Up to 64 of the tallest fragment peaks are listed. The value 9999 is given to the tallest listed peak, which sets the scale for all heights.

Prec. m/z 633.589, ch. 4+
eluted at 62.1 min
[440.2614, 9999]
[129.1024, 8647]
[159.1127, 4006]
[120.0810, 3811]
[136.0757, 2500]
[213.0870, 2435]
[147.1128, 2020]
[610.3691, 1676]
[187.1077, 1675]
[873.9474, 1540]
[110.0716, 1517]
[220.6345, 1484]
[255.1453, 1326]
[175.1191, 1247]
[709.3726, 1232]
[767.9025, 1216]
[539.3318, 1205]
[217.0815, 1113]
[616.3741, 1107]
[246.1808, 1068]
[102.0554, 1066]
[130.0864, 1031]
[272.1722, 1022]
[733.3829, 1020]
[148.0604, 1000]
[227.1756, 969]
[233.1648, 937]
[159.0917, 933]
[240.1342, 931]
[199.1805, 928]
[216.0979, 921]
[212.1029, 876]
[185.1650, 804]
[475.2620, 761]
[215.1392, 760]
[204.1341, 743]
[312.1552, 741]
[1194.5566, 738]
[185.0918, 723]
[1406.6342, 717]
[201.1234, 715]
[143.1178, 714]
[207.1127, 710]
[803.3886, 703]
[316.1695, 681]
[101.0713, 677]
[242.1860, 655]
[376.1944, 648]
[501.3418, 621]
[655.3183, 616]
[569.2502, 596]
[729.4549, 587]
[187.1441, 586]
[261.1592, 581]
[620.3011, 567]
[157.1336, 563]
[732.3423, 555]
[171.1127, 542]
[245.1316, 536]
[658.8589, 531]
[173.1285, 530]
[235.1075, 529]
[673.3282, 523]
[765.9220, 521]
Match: EKPNFGLSGALTEDTNKLN[+0.9840]GVVVK
Estimated confidence: 90%
Theoretical neutral mass: 2530.3279 Da | Intensity explained: 30% | Backbone bonds with an ion: 10 of 23 | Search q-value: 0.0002 | Source protein: RE68879p (Dmel\CG17168, Q9W5Q1) | Protein positions: 244-267 | Taxon: Drosophila melanogaster
Explained peaks: a1 at 102.0554; F immonium at 120.0810; y1-H2O at 129.1024; y1-NH3 at 130.0864; y1 at 147.1128; y3++ at 173.1285; b2-H2O at 240.1342; y2 at 246.1808; y5 at 501.3418; y6 at 616.3741; b6-H2O at 655.3183; y12++ at 658.8589; b6 at 673.3282; y13++ at 709.3726; y7 at 729.4549; y14++ at 765.9220

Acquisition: Sample source (organism): Drosophila melanogaster. Proteins were proteolysed with trypsin. Run on Q Exactive, fragmented with HCD.